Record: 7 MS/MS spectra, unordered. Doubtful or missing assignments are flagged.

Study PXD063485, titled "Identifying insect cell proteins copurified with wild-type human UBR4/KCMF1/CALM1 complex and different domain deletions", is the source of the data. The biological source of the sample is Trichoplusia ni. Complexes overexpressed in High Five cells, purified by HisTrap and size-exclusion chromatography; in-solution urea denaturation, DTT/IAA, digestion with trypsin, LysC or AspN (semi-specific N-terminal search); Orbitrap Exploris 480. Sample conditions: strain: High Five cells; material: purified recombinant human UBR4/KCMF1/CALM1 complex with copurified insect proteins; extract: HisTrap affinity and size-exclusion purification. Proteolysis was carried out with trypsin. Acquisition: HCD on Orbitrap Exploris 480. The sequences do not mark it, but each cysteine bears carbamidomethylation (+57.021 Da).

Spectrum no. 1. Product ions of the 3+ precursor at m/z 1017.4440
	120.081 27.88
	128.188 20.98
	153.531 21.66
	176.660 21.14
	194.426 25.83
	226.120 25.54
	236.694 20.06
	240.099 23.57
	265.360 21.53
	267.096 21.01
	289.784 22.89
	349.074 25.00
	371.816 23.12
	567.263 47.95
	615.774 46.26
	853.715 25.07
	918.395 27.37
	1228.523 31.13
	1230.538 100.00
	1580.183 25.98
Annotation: none
Match: unidentified
Neutral mass: 3049.310 Da

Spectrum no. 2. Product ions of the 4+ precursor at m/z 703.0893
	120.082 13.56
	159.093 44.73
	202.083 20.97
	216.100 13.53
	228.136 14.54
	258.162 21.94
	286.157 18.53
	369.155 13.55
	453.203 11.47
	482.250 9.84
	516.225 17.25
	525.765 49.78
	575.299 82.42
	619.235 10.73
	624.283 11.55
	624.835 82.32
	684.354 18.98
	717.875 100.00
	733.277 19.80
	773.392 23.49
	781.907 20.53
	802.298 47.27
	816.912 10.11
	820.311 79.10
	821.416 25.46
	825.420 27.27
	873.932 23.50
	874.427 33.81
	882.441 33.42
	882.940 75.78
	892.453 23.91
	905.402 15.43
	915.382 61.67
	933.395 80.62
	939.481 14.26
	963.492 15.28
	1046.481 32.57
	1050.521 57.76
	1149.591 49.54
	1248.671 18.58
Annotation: none
Match: unassigned
Neutral mass: 2808.328 Da

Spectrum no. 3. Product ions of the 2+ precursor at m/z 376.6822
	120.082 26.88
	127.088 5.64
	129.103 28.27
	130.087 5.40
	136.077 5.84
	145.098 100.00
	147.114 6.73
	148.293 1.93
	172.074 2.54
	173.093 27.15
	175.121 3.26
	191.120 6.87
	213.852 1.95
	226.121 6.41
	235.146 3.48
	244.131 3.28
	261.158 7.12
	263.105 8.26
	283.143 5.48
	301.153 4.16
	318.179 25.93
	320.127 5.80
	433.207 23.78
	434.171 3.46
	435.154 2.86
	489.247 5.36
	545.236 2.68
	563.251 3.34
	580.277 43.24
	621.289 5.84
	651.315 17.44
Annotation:
m/z 147.114: y1 +K
m/z 261.158: y2 +N
m/z 318.179: y3 +G
m/z 433.207: y4 +D
m/z 580.277: y5 +F
m/z 651.315: y6 +A
m/z 173.093: b2 +TA
m/z 129.103: y1-H2O
m/z 130.087: y1-NH3
m/z 244.131: y2-NH3
m/z 301.153: y3-NH3
m/z 563.251: y5-NH3
m/z 145.098: a2
m/z 172.074: int(GN)
m/z 263.105: int(FD)
m/z 320.127: int(FDG)
m/z 434.171: int(FDGN)
m/z 120.082: Imm-F
Match: TAFDGNK (prob. 98%)
Formula: C32H49N9O12
Intensity explained: 86%
Backbone bonds with an ion: 6 of 6
Neutral mass: 751.350 Da

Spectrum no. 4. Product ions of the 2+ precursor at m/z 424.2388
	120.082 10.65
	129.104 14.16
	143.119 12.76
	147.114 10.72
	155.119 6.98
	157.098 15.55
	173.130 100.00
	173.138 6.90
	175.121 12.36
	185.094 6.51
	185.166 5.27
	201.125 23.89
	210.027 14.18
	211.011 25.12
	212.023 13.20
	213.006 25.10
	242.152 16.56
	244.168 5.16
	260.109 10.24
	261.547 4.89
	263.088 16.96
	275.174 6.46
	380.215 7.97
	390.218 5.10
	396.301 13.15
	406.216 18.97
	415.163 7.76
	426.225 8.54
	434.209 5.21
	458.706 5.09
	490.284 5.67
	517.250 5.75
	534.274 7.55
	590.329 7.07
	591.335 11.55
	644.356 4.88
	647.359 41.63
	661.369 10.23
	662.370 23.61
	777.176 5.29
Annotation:
m/z 147.114: y1 +K
m/z 275.174: y2 +Q
m/z 406.216: y3 +M
m/z 534.274: y4 +Q
m/z 647.359: y5 +L
m/z 201.125: b2 +TV
m/z 129.104: y1-H2O
m/z 517.250: y4-NH3
m/z 173.130: a2
Match: TVLQMQK (prob. 85%)
Formula: C36H66N10O11S
Intensity explained: 41%
Backbone bonds with an ion: 5 of 6
Neutral mass: 846.463 Da

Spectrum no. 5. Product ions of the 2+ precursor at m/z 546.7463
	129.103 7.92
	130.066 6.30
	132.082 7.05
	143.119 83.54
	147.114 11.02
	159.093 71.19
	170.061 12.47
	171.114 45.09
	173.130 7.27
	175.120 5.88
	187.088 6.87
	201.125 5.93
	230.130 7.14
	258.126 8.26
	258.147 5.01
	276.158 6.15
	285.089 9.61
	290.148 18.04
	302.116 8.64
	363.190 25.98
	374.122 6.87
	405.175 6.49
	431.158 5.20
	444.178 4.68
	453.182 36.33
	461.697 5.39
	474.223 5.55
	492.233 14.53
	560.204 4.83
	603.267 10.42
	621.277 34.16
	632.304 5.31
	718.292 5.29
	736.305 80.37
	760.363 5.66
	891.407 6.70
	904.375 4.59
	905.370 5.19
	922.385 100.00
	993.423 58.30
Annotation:
m/z 147.114: y1 +K
m/z 276.158: y2 +E
m/z 363.190: y3 +S
m/z 492.233: y4 +E
m/z 621.277: y5 +E
m/z 736.305: y6 +D
m/z 922.385: y7 +W
m/z 461.697: y7 2+
m/z 993.423: y8 +A
m/z 171.114: b2 +VA
m/z 129.103: y1-H2O
m/z 258.147: y2-H2O
m/z 474.223: y4-H2O
m/z 603.267: y5-H2O
m/z 718.292: y6-H2O
m/z 904.375: y7-H2O
m/z 453.182: y7-NH3 2+
m/z 143.119: a2
m/z 230.130: int(AW-CO)
m/z 258.126: int(AW)
m/z 302.116: int(WD)
m/z 374.122: int(DEE)
m/z 431.158: int(WDE)
m/z 560.204: int(WDEE)
m/z 159.093: Imm-W
m/z 905.370: y7-H2O M+1
Match: VAWDEESEK (prob. 99%)
Formula: C47H69N11O19
Intensity explained: 86%
Backbone bonds with an ion: 8 of 8
Neutral mass: 1091.478 Da

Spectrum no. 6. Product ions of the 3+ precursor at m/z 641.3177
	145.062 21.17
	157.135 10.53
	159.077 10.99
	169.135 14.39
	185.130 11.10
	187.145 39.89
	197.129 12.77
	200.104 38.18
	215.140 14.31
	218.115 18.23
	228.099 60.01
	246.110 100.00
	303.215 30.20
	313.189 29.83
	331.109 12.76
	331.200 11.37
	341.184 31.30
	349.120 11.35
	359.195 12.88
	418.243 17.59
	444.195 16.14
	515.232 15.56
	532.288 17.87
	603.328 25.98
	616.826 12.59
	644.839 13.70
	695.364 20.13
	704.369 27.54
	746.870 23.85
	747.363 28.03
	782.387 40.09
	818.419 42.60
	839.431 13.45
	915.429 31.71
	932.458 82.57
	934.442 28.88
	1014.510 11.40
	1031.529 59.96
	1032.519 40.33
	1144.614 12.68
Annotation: none
Match: no reliable match
Neutral mass: 1920.931 Da

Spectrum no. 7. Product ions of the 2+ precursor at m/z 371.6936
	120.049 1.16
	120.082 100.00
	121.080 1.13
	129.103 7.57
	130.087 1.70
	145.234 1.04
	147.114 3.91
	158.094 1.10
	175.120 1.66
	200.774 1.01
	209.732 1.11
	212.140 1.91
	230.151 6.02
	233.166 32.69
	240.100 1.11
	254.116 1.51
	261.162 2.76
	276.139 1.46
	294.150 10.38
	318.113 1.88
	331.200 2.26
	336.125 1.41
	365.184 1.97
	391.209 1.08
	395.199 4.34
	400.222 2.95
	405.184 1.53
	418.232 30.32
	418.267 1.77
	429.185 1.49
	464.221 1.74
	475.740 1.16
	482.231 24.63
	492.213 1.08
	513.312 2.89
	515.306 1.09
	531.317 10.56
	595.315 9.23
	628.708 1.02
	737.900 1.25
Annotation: none
Match: not identified
Neutral mass: 741.373 Da